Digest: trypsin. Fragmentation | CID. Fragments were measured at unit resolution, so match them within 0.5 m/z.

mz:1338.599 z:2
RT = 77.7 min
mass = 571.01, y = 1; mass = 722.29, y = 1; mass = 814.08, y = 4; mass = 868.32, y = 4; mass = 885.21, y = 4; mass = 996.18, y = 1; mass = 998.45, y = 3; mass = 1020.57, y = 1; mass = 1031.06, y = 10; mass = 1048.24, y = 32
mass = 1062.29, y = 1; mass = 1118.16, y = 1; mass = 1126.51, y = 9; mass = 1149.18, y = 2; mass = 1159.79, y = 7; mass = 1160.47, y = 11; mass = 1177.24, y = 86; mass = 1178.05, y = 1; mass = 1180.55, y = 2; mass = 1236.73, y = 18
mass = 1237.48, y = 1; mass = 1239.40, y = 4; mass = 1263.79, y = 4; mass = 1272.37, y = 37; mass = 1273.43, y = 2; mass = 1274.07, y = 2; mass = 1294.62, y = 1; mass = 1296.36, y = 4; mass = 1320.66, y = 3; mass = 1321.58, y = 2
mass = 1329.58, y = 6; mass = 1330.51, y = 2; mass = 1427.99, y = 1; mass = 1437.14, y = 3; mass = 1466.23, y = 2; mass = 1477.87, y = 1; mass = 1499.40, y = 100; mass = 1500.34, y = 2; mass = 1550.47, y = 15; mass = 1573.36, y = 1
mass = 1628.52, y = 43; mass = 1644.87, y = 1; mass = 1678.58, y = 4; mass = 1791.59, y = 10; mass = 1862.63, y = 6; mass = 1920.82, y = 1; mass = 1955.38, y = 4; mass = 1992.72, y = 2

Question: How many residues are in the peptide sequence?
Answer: Peptide length = 21 residues.

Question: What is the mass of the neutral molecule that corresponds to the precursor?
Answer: From (m/z − 1.00728) × 2 we get 2675.183 Da.

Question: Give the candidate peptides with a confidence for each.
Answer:
* DYYENEAYEPYIQLYNQYLAN | confident

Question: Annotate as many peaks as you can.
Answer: 571.01 is b4; 814.08 is b6; 998.45 is y8; 1031.06 is b8-NH3; 1048.24 is b8; 1126.51 is y9; 1160.47 is b9-NH3; 1177.24 is b9; 1178.05 is b9 isotope; 1239.40 is y10; 1274.07 is b10; 1329.58 is parent-H2O²⁺; 1437.14 is b11; 1499.40 is y12; 1500.34 is y12 isotope; 1550.47 is b12; 1628.52 is y13; 1678.58 is b13; 1791.59 is b14 or y14; 1862.63 is y15

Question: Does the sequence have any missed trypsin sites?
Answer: No site was missed.